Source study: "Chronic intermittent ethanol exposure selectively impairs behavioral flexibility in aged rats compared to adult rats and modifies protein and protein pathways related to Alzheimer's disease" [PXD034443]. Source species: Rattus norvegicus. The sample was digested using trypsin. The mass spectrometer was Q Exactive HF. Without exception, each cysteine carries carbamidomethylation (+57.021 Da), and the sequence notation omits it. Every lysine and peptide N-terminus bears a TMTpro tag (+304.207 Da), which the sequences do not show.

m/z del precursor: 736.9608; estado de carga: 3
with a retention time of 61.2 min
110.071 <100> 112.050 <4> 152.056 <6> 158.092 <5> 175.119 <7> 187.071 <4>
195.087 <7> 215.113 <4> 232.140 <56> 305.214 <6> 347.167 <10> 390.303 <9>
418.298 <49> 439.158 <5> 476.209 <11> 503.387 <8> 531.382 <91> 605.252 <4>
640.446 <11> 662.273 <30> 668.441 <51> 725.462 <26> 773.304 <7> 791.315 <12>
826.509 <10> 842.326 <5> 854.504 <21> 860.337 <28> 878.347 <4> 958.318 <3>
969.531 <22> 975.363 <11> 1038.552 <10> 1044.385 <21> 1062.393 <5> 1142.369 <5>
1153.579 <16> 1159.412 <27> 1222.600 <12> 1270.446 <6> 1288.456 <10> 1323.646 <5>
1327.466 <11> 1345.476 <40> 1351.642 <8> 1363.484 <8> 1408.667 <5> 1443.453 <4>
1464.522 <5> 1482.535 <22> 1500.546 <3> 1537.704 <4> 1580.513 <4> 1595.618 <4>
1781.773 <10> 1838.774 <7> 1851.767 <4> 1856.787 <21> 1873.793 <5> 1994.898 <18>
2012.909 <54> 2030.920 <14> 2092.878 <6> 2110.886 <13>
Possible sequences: {"LIHGEDS[+79.9663]DS[+79.9663]EGEEDGR": "99%"}
PTMs: phosphorylation on S7 and phosphorylation on S9 | Calculated monoisotopic mass: 2207.8582 Da | Explained intensity: 64% | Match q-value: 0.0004 | Observed mass: 2207.861 Da | Residues whose order the peaks leave open: S7-D8
Peak labels: y(1) +R 175.119, y(2) +G 232.140, y(3) +D 347.167, y(4) +E 476.209, y(5) +E 605.252, y(6) +G 662.273, y(7) +E 791.315, y(8) +S[+79.9663] 958.318, b(1) +L 418.298, b(2) +I 531.382, b(3) +H 668.441, b(4) +G 725.462, b(5) +E 854.504, b(6) +D 969.531, y(1)-NH3 158.092, y(2)-NH3 215.113, y(7)-H2O 773.304, y(8)-H3PO4 860.337, y(9)-H3PO4 975.363, y(10)-H3PO4 1142.369, y(13)-H3PO4 1443.453, y(14)-H3PO4 1580.513, b(7)-H3PO4 1038.552, b(8)-H3PO4 1153.579, a(1) 390.303, a(2) 503.387, a(3) 640.446, a(5) 826.509, GE internal 187.071, HG internal 195.087, HGED internal 439.158, imm. H 110.071, cleaved tag 305.214